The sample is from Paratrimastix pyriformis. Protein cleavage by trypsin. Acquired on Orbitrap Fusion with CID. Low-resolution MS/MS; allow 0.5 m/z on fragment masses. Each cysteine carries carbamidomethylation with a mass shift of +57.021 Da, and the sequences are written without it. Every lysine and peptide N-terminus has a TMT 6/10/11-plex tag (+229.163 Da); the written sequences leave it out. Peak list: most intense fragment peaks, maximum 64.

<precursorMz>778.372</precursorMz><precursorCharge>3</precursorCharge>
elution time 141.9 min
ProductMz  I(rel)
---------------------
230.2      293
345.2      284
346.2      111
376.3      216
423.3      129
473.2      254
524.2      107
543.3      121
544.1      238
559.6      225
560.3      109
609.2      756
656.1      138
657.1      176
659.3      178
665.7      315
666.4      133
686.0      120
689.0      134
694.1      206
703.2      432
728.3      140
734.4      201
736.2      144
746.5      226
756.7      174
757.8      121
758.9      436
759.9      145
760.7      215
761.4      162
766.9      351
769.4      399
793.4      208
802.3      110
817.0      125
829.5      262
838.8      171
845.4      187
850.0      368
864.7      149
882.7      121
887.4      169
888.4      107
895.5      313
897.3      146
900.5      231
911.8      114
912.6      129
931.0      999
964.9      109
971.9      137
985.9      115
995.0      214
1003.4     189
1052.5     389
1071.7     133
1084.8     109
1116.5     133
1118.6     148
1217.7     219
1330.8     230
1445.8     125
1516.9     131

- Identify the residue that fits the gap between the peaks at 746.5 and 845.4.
  The two peaks differ by 98.9; this matches valine (V), residue mass 99.1.

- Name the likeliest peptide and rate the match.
  1) LCDQVSDAVLDACLAQDPN (confidence 99%)

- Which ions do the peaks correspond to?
  y2 at 230.2, y3 at 345.2, y4 at 473.2, y8 at 888.4, y9 at 1003.4, y10 at 1116.5, b4 at 746.5, b5 at 845.4, b8 at 1118.6, b9 at 1217.7, b9^2 at 609.2, b10 at 1330.8, b10^2 at 665.7, b11 at 1445.8, b12 at 1516.9, b12^2 at 758.9, b13^2 at 838.8, b14^2 at 895.5, b15^2 at 931.0, b16^2 at 995.0, b17^2 at 1052.5, b10-18^2 at 657.1